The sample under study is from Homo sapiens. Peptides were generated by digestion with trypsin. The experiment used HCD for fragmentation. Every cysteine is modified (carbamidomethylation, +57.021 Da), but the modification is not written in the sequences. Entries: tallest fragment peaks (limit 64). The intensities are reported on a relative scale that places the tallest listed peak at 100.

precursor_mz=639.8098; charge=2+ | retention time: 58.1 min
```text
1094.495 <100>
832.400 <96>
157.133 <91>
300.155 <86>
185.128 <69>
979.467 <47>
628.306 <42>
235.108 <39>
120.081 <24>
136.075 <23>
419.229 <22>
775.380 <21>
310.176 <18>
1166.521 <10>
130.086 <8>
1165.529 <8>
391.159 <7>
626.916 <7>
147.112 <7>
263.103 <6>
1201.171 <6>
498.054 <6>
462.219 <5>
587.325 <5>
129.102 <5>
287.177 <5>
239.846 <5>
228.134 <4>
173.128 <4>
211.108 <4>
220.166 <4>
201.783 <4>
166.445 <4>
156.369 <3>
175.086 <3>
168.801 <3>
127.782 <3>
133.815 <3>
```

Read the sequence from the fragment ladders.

Precursor neutral mass is 1277.605 Da (m/z 639.8098, charge state 2+).

y series, C-terminal residue first, counted from water plus a proton (19.018):
y1 147.112: +128.094 = K
y2 310.176: +163.064 = Y
y 628.306: +318.130 = unidentified residues
y 775.380: +147.074 = F
y 832.400: +57.020 = G
y 979.467: +147.067 = F
y 1094.495: +115.028 = D
y 1165.529: +71.034 = A
Delta (MH+ - last y): 113.08 = L/I

b-ion series, N-terminus onward, starting at 1.007 (a proton):
b2 185.128: +184.121 = tentatively A + L/I, order unknown
b3 300.155: +115.027 = D

What the steps support is LADFGF(318.130 Da)YK; they leave the rest open. Read L as L or I.

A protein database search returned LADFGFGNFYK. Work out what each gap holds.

- GNF: calculated 318.133, observed 318.130
The peptide's calculated mass is 1277.608 Da.

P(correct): 0.99
Interpreted peaks:
m/z 1094.495: y9
m/z 832.400: y7
m/z 157.133: a2
m/z 300.155: b3
m/z 185.128: b2
m/z 979.467: y8
m/z 628.306: y5
m/z 235.108: DF-CO internal
m/z 120.081: F immonium
m/z 136.075: Y immonium
m/z 775.380: y6
m/z 310.176: y2
m/z 130.086: y1-NH3
m/z 1165.529: y10
m/z 391.159: ADFG internal
m/z 147.112: y1
m/z 263.103: DF internal
m/z 129.102: y1-H2O